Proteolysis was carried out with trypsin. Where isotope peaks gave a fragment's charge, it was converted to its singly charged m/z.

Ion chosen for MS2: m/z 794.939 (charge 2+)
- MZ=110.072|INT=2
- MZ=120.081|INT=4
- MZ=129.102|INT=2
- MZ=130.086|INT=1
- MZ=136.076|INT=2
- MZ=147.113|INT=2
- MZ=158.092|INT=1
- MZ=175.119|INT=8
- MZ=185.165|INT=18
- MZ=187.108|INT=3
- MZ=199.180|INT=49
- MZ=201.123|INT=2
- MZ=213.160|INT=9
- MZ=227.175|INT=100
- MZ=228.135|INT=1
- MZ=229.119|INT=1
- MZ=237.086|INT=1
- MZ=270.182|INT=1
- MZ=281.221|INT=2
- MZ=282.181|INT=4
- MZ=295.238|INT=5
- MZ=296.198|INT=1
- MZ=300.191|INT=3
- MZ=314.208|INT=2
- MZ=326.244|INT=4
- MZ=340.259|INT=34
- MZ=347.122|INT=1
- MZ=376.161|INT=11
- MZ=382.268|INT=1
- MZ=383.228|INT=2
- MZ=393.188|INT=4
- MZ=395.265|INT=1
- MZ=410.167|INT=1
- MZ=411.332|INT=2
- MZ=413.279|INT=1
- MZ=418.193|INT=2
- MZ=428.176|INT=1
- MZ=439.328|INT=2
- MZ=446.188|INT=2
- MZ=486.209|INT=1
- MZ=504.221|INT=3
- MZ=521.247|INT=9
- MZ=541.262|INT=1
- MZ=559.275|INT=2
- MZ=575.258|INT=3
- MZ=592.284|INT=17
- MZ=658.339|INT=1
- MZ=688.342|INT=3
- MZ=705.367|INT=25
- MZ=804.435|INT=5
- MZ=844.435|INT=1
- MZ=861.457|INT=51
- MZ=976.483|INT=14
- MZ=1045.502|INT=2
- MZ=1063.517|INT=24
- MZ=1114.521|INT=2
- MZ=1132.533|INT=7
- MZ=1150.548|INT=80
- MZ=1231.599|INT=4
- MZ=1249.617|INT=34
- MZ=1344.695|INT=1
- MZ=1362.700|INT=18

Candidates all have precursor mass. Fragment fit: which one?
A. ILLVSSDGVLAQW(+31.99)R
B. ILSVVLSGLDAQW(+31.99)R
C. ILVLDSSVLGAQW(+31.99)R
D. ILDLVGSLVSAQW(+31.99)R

Choice A (ILLVSSDGVLAQW(+31.99)R). Matched fragment ions of the b and y series: 15 for A, 8 for B, 10 for C and 6 for D.

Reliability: probable
Assigned peaks:
* 175.119 = y1
* 393.188 = y2
* 521.247 = y3
* 592.284 = y4
* 705.367 = y5
* 804.435 = y6
* 861.457 = y7
* 976.483 = y8
* 1063.517 = y9
* 1150.548 = y10
* 1249.617 = y11
* 1362.700 = y12
* 227.175 = b2
* 340.259 = b3
* 439.328 = b4
* 158.092 = y1-NH3
* 376.161 = y2-NH3
* 504.221 = y3-NH3
* 575.258 = y4-NH3
* 688.342 = y5-NH3
* 844.435 = y7-NH3
* 1045.502 = y9-H2O
* 1132.533 = y10-H2O
* 1231.599 = y11-H2O
* 1344.695 = y12-H2O
* 199.180 = a2
* 411.332 = a4
* 185.165 = internal LV-CO
* 187.108 = internal VS
* 213.160 = internal LV
* 270.182 = internal GVL
* 282.181 = internal LVS-H2O
* 300.191 = internal LVS
* 326.244 = internal LLV
* 347.122 = internal SSDG
* 413.279 = internal LLVS